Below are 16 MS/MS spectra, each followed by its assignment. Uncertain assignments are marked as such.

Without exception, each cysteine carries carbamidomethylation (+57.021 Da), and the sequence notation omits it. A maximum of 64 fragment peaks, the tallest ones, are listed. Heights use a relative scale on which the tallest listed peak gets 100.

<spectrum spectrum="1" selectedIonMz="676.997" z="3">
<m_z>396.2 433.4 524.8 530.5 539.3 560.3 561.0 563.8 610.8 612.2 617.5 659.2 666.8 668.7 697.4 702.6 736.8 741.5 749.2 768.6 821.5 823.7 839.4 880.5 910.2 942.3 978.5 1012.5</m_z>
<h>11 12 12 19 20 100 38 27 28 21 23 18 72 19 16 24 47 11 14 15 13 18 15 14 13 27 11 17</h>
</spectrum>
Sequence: APDNPLNAAALAAAAAS(ph)PSGAK
Estimated probability: 45%
Not ruled out: APDNPLNAAALAAAAASPS(ph)GAK (15%)
Fragment assignments (best match): 697.4: y7, 839.4: y9 +AA, 524.8: b11^2, 560.3: b12^2 +A, 666.8: b15^2 +AAA, 942.3: b21^2, 741.5: y9-H3PO4, 736.8: b17-H3PO4^2, 702.6: b16^2 or y16-H2O^2

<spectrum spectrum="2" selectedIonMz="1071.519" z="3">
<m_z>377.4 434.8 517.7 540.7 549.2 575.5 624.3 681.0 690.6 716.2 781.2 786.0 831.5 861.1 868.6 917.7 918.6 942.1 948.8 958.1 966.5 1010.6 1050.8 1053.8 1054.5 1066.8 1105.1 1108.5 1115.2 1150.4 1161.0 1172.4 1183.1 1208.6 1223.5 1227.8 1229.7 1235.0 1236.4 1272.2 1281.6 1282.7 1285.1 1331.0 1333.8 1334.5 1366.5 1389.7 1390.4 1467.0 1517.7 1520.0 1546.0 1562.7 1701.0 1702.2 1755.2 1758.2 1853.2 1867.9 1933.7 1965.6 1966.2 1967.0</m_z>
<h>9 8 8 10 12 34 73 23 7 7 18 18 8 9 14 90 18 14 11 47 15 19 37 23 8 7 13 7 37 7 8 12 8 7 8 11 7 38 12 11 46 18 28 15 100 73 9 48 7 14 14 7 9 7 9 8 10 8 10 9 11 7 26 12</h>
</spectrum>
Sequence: GDM(ox)VQPVQLPAEPPS(ph)PILPALDLET(ph)PRR
Estimated probability: 99%
Fragment assignments: 1150.4: y9, 624.3: y10^2 +P, 681.0: y11^2 +L, 786.0: y13^2 +PI, 1066.8: y18^2, 1115.2: y19^2 +P, 1285.1: y22^2 +VQL, 1333.8: y23^2 +P, 1281.6: b12, 1520.0: b27^2, 377.4: y6-H3PO4^2, 868.6: y7-H3PO4, 434.8: y7-H3PO4^2, 575.5: y10-H3PO4^2, 1867.9: b18-H3PO4, 917.7: y16-H3PO4^2 or y15^2, 966.5: y7 or y16^2, 1282.7: b12 13C

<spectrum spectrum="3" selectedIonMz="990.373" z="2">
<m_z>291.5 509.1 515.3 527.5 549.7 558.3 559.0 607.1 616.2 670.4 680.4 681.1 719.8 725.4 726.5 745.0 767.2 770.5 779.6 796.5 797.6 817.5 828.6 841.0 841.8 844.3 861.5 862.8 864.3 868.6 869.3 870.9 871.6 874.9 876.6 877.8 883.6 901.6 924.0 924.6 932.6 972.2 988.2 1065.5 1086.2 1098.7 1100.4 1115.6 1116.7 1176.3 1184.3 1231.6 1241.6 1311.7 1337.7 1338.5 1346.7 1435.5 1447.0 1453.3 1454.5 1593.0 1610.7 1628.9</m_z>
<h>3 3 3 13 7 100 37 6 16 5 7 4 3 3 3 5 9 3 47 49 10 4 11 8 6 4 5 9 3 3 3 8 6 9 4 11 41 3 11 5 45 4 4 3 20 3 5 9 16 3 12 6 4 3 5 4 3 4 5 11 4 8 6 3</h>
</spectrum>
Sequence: (ac)-S(ph)DS(ph)EEDYRPTAPSAPR
Estimated probability: 99%
Fragment assignments: 527.5: y5, 796.5: y8 +PTA, 1115.6: y10 +YR, 558.3: y10^2, 616.2: y11^2 +D, 680.4: y12^2 +E, 745.0: y13^2 +E, 828.6: y14^2 +S(ph), 1184.3: b8, 1453.3: b11 +PTA, 1098.7: y10-NH3, 779.6: y14-H3PO4^2, 767.2: b6-H3PO4, 1086.2: b8-H3PO4, 1435.5: b11-H2O, 770.5: b13-H3PO4^2, 1610.7: b14-H3PO4, 797.6: y8 13C

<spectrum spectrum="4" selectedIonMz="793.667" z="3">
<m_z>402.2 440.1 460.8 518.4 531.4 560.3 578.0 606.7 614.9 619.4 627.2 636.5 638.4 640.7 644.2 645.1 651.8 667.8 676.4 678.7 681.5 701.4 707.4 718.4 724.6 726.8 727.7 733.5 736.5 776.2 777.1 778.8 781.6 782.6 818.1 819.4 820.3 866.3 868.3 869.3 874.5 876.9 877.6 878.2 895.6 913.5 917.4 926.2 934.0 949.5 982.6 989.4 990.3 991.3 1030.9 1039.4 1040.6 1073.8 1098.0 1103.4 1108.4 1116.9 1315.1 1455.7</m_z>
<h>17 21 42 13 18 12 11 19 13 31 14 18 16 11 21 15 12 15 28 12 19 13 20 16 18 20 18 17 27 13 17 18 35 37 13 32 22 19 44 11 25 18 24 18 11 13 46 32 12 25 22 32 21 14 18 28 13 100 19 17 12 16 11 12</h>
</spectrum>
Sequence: WDNIDTDS(ph)DSDDGRAPVPAPR
Estimated probability: 55%
Not ruled out: WDNIDT(ph)DSDSDDGRAPVPAPR (30%); WDNIDTDSDS(ph)DDGRAPVPAPR (10%)
Fragment assignments (best match): 440.1: y4, 707.4: y7 +APV, 460.8: y9^2 +GR, 518.4: y10^2 +D, 619.4: y12^2 +SD, 818.1: y15^2 +DS(ph)D, 868.3: y16^2 +T, 926.2: y17^2 +D, 982.6: y18^2 +I, 1039.4: y19^2 +N, 644.2: b5, 819.4: y16-H3PO4^2, 876.9: y17-H3PO4^2, 627.2: b5-NH3, 681.5: b12-H3PO4^2

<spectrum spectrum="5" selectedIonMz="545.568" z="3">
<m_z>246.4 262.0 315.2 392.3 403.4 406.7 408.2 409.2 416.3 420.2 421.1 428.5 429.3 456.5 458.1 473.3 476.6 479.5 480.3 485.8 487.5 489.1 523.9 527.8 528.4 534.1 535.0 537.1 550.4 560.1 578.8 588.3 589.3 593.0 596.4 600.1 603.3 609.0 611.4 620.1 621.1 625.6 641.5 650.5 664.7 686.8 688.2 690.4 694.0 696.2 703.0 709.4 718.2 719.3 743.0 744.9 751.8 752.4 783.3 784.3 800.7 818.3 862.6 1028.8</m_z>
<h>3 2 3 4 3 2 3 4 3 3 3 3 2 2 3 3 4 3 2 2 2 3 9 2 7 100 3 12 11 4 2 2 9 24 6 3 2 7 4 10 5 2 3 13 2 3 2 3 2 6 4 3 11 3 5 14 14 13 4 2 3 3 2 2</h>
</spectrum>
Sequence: M(ox)S(ph)SQGMVQTAGGSAVK
Estimated probability: 35%
Not ruled out: MS(ph)SQGM(ox)VQTAGGSAVK (30%); M(ox)SS(ph)QGMVQTAGGSAVK (25%)
Fragment assignments (best match): 589.3: y7, 690.4: y8 +T, 818.3: y9 +Q, 315.2: b2 +M(ox)S(ph), 718.2: b6, 523.9: b9^2 +VQT, 489.1: b5-H3PO4, 620.1: b6-H3PO4, 550.4: b10-H2O^2, 621.1: b6-H3PO4 13C

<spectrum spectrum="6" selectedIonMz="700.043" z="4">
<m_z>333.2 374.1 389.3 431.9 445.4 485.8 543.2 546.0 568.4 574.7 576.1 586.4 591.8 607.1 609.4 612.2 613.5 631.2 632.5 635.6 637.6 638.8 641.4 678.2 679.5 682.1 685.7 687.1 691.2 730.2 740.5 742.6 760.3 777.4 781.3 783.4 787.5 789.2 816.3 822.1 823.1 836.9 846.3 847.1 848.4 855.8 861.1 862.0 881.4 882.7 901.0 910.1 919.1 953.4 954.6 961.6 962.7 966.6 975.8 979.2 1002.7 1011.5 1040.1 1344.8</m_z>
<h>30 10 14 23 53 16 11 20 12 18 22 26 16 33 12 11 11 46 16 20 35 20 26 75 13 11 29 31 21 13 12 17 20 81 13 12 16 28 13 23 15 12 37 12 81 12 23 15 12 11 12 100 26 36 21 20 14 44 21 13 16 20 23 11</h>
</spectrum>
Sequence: TASCAGTACVNS(ph)FGDEQLAVDMVADK
Estimated probability: 50%
Not ruled out: T(ph)ASCAGTACVNSFGDEQLAVDMVADK (20%); TAS(ph)CAGTACVNSFGDEQLAVDMVADK (10%); TASCAGT(ph)ACVNSFGDEQLAVDMVADK (5%)
Fragment assignments (best match): 333.2: y3 +ADK, 678.2: y6 +DMV, 777.4: y7 +V, 389.3: y7^2, 848.4: y8 +A, 961.6: y9 +L, 910.1: y16^2, 919.1: b17^2, 975.8: b18^2 +L, 861.1: y16-H3PO4^2, 781.3: b15-H2O^2, 966.6: b18-H2O^2, 760.3: y7-NH3 or y14-H2O^2, 962.7: y9 13C

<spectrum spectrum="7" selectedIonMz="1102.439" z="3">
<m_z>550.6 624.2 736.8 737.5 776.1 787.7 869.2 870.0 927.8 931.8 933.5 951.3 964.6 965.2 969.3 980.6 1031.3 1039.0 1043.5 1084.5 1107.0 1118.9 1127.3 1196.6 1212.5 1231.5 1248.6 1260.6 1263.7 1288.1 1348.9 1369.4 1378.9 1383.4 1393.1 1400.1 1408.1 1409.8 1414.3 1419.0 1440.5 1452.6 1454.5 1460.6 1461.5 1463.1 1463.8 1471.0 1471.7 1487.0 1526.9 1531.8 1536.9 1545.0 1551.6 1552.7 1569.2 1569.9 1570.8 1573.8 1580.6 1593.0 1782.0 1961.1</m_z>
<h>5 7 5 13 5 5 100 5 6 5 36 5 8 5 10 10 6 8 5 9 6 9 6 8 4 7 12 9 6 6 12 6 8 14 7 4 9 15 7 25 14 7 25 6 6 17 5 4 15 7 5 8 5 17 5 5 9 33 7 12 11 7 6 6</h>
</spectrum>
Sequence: LTGGGS(ph)QGGSGQEDEEPDFEEM(ox)QGYTAAYAK
Estimated probability: 55%
Not ruled out: LTGGGSQGGS(ph)GQEDEEPDFEEM(ox)QGYTAAYAK (20%); LT(ph)GGGSQGGSGQEDEEPDFEEM(ox)QGYTAAYAK (15%)
Fragment assignments (best match): 624.2: y6, 1248.6: y11, 869.2: y15^2, 933.5: y16^2 +E, 1212.5: y21^2, 1460.6: y26^2, 1196.6: b13, 1440.5: b15 +DE, 1569.9: b16 +E, 1463.1: b28^2, 1545.0: b29^2 +Y, 969.3: b12-H3PO4, 1551.6: b16-H2O, 980.6: b20-H3PO4^2, 1378.9: b27-H3PO4^2, 1414.3: b28-H3PO4^2, 1383.4: b26-H2O^2 or b26-NH3^2, 1419.0: b27-H2O^2 or b27-NH3^2, 1454.5: b28-H2O^2 or b28-NH3^2, 1552.7: b16-H2O 13C, 1570.8: b16 13C

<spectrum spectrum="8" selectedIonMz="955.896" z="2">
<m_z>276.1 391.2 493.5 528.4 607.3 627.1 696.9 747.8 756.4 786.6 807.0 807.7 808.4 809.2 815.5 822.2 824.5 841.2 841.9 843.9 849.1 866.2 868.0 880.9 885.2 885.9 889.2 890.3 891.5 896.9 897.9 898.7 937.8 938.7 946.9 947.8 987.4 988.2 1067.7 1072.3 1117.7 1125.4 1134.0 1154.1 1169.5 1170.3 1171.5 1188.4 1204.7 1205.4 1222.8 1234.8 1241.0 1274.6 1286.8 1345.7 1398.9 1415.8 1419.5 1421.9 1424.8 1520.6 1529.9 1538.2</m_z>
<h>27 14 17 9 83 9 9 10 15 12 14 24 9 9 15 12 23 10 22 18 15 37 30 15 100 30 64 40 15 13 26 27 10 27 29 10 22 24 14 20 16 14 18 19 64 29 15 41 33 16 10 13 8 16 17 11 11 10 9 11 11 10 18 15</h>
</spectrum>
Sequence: T(ph)SINGGM(ox)SLM(ox)SIDTDTR
Estimated probability: 45%
Not ruled out: TS(ph)INGGM(ox)SLM(ox)SIDTDTR (35%); TSINGGM(ox)S(ph)LM(ox)SIDTDTR (15%)
Fragment assignments (best match): 276.1: y2 +TR, 391.2: y3 +D, 607.3: y5 +DT, 1067.7: y9, 1415.8: y13, 1529.9: y14 +N, 822.2: y15^2 +I, 1419.5: b13, 1520.6: b14 +T, 946.9: precursor-H2O^2

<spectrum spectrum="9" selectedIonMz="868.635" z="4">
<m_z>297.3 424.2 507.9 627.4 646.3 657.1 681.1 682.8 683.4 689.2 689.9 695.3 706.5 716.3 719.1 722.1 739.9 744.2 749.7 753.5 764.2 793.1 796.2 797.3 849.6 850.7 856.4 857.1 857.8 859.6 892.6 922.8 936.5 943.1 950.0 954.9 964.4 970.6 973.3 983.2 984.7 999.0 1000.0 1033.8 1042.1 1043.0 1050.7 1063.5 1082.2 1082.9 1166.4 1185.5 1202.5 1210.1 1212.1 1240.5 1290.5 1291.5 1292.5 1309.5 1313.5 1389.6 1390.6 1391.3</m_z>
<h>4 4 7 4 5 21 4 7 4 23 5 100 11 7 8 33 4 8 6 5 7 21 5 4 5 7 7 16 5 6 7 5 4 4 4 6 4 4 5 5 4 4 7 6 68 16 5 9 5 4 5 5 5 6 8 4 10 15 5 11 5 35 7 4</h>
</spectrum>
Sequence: VPM(ox)S(ph)PVGS(ph)DDEVPSDAEGDVPVVGIRPSGGAFR
Estimated probability: 75%
Not ruled out: VPM(ox)S(ph)PVGSDDEVPS(ph)DAEGDVPVVGIRPSGGAFR (10%); VPM(ox)SPVGS(ph)DDEVPS(ph)DAEGDVPVVGIRPSGGAFR (5%)
Fragment assignments (best match): 706.5: y14^2, 857.1: y17^2 +EGD, 892.6: y18^2 +A, 1042.1: y21^2 +PSD, 1290.5: b11, 1389.6: b12 +V, 744.2: b13^2 +P, 1063.5: b10-H3PO4, 1291.5: b12-H3PO4, 657.1: y13^2 or y20-H2O^3, 689.2: y21-H2O^3 or b6-H2O, 695.3: y21^3 or b12^2, 1292.5: b12-H3PO4 13C

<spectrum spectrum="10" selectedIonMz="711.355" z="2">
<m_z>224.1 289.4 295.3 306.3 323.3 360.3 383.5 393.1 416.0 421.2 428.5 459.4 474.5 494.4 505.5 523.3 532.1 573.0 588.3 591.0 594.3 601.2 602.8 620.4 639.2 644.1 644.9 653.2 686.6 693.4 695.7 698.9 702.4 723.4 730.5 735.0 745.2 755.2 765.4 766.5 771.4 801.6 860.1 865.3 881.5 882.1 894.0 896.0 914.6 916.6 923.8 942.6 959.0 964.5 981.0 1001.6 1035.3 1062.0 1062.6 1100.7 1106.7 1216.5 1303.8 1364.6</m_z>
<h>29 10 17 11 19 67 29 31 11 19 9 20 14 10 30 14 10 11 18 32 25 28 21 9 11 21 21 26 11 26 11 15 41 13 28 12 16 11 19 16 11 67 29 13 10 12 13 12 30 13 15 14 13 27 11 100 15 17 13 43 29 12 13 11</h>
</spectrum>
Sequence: S(ph)GPVSLAEAAVAAAK
Estimated probability: 95%
Fragment assignments: 289.4: y3 +AAK, 360.3: y4 +A, 459.4: y5 +V, 730.5: y8 +EAA, 801.6: y9 +A, 914.6: y10 +L, 1001.6: y11 +S, 1100.7: y12 +V, 421.2: b4, 1062.6: b11, 224.1: b3-H3PO4, 323.3: b4-H3PO4, 523.3: b6-H3PO4, 594.3: b7-H3PO4, 723.4: b8-H3PO4, 964.5: b11-H3PO4, 1106.7: b13-H3PO4, 702.4: precursor-H2O^2

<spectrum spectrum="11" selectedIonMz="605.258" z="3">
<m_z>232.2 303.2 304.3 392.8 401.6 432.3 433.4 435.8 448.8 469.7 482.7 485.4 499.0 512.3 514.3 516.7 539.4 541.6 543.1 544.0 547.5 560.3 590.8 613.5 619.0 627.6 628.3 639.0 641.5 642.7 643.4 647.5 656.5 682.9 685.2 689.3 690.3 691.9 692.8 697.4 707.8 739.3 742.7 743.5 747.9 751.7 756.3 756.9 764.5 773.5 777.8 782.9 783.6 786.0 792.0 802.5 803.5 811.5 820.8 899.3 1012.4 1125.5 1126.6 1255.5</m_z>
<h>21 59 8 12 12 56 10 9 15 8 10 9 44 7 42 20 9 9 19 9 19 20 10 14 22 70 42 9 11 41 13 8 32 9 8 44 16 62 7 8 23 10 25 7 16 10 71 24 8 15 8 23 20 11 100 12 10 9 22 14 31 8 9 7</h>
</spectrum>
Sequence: KDS(ph)GAAEDSALEGAEAGR
Estimated probability: 98%
Fragment assignments: 232.2: y2 +GR, 303.2: y3 +A, 432.3: y4 +E, 560.3: y6 +GA, 689.3: y7 +E, 802.5: y8 +L, 786.0: y16^2, 739.3: b7, 1012.4: b10 +DSA, 1125.5: b11 +L, 627.6: b12^2 +E, 656.5: b13^2 +G, 691.9: b14^2 +A, 792.0: b16^2 +EA, 820.8: b17^2 +G, 777.8: y16-NH3^2, 512.3: b6-H3PO4, 514.3: b11-H3PO4^2, 619.0: b12-H2O^2, 642.7: b14-H3PO4^2, 682.9: b14-H2O^2, 707.8: b15-H3PO4^2, 782.9: b16-H2O^2, 811.5: b17-H2O^2, 756.3: b15^2 or b8-H3PO4, 433.4: y4 13C, 690.3: y7 13C

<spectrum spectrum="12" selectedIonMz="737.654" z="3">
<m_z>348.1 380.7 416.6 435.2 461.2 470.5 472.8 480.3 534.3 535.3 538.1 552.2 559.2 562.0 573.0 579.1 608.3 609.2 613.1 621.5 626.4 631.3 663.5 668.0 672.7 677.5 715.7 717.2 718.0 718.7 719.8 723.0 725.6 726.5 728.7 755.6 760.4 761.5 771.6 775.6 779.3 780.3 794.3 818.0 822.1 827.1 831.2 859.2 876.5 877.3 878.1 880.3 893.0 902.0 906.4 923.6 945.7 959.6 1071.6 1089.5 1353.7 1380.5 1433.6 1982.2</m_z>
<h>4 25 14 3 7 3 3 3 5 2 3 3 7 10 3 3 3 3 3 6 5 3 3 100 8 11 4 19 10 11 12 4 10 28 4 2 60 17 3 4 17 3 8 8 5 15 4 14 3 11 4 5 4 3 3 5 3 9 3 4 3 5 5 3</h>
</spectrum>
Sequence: TYT(ph)ICGTPDYQAPEVIM(ox)R
Estimated probability: 50%
Not ruled out: T(ph)YTICGTPDYQAPEVIM(ox)R (50%)
Fragment assignments (best match): 435.2: y3 +IM(ox)R, 534.3: y4 +V, 663.5: y5 +E, 760.4: y6 +P, 380.7: y6^2, 416.6: y7^2 +A, 959.6: y8 +Q, 480.3: y8^2, 562.0: y9^2 +Y, 668.0: y11^2 +PD, 718.7: y12^2 +T, 827.1: y14^2 +CG, 559.2: b4, 877.3: b7 +CGT, 1089.5: b9 +PD, 1380.5: b11 +YQ, 726.5: b12^2 +A, 945.7: b16^2, 818.0: y14-H2O^2, 348.1: b3-H3PO4, 461.2: b4-H3PO4, 779.3: b7-H3PO4, 859.2: b7-H2O, 876.5: b8-H3PO4, 1353.7: b12-H3PO4, 1433.6: b12-H2O, 677.5: b12-H3PO4^2, 717.2: b12-H2O^2, 761.5: y6 13C, 780.3: b7-H3PO4 13C, 878.1: b7 13C

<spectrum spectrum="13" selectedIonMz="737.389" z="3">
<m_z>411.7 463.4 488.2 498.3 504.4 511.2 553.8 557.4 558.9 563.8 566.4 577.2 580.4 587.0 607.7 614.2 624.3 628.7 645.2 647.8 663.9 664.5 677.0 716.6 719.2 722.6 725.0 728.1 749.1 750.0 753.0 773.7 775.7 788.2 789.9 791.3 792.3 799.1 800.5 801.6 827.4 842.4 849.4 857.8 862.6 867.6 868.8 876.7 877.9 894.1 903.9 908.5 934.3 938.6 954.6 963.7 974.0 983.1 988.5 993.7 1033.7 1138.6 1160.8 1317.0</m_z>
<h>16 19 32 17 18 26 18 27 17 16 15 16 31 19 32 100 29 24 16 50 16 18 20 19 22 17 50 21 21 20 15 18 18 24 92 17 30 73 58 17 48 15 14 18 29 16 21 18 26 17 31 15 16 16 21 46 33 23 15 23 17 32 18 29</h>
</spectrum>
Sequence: RLSVT(ph)LPSSLLYGEGPLTAR
Estimated probability: 40%
Not ruled out: RLS(ph)VTLPSSLLYGEGPLTAR (25%); RLSVTLPS(ph)SLLYGEGPLTAR (15%); RLSVTLPSS(ph)LLYGEGPLTAR (15%)
Fragment assignments (best match): 557.4: y5, 614.2: y6 +G, 800.5: y8 +GE, 963.7: y9 +Y, 877.9: y16^2, 511.2: b9^2, 624.3: b11^2 +LL, 799.1: b14^2 +YGE, 983.1: b18^2, 558.9: b10-H2O^2, 789.9: b14-H2O^2, 827.4: b15^2 or b16-H3PO4^2, 934.3: b18-H3PO4^2 or b8, 801.6: y8 13C

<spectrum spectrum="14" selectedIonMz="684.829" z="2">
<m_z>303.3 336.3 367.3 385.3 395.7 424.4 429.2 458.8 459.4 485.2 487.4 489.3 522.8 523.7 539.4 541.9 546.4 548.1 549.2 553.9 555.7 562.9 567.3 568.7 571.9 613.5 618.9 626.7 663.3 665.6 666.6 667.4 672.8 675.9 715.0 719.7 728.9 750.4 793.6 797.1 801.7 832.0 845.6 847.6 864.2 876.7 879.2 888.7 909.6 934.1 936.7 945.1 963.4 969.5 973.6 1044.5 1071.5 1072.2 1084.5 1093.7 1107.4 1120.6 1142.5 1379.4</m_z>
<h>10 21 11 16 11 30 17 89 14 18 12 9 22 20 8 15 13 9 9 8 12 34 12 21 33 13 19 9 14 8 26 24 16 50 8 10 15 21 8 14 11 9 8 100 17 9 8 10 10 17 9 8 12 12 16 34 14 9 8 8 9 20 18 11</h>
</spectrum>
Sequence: LLAGS(ph)PSSSSVAGR
Estimated probability: 99%
Fragment assignments: 303.3: y3 +AGR, 489.3: y5 +SV, 663.3: y7 +SS, 750.4: y8 +S, 847.6: y9 +P, 1071.5: y11 +GS(ph), 1142.5: y12 +A, 571.9: y12^2, 385.3: y4-NH3, 458.8: y10-H3PO4^2, 973.6: y11-H3PO4, 487.4: y11-H3PO4^2, 1044.5: y12-H3PO4, 562.9: y12-H2O^2, 424.4: b5-H3PO4 or y9^2, 675.9: precursor-H2O^2

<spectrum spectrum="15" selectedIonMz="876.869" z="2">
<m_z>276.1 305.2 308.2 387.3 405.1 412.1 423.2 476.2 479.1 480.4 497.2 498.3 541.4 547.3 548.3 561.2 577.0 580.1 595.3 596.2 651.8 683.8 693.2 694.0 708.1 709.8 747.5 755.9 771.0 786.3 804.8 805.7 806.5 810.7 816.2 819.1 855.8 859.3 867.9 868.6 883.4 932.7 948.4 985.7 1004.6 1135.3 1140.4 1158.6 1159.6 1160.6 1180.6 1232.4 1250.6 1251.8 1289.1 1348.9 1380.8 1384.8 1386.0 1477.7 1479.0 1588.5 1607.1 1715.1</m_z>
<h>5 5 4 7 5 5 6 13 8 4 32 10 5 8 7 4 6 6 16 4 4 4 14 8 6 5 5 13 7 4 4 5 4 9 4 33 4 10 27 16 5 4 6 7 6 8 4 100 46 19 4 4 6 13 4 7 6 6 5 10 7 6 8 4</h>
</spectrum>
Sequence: GSGS(ph)PEPGGLSEAAAEEK
Estimated probability: 98%
Fragment assignments: 276.1: y2 +EK, 405.1: y3 +E, 476.2: y4 +A, 547.3: y5 +A, 747.5: y7 +EA, 1004.6: y10 +GLS, 1158.6: y12 +PG, 580.1: y12^2, 1384.8: y14 +PE, 693.2: y14^2, 804.8: y16^2 +GS(ph), 595.3: b6, 1135.3: b12, 1477.7: b16, 387.3: y3-H2O, 755.9: y16-H3PO4^2, 497.2: b6-H3PO4, 1250.6: b15-H3PO4, 1588.5: b17-H2O, 867.9: precursor-H2O^2, 498.3: b6-H3PO4 13C, 596.2: b6 13C, 1159.6: y12 13C, 1386.0: y14 13C

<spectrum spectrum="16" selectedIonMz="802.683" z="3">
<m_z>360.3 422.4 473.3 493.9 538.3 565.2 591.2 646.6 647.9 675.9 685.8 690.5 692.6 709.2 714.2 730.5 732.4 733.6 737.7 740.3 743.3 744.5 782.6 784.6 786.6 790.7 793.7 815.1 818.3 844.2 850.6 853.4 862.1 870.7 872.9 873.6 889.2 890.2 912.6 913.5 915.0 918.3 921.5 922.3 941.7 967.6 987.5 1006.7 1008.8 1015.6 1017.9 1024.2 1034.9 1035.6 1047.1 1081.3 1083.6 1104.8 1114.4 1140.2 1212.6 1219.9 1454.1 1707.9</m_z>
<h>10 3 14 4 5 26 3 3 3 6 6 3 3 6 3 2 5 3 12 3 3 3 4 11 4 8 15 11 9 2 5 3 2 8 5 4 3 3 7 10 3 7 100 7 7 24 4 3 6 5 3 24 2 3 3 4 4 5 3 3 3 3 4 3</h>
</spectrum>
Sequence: S(ph)GLNIPGVAES(ph)YDEGGNLINAR
Estimated probability: 65%
Not ruled out: S(ph)GLNIPGVAESY(ph)DEGGNLINAR (25%)
Fragment assignments (best match): 360.3: y3 +NAR, 473.3: y4 +I, 921.5: y17^2, 1034.9: y19^2 +NI, 565.2: b5, 818.3: b8 +PGV, 889.2: b9 +A, 732.4: b13^2, 967.6: b18^2, 1024.2: b19^2 +I, 862.1: b17-H3PO4^2

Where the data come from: The protease used was trypsin. Acquisition instrument: LTQ Orbitrap. MS2 resolution: low (0.5 m/z tolerance).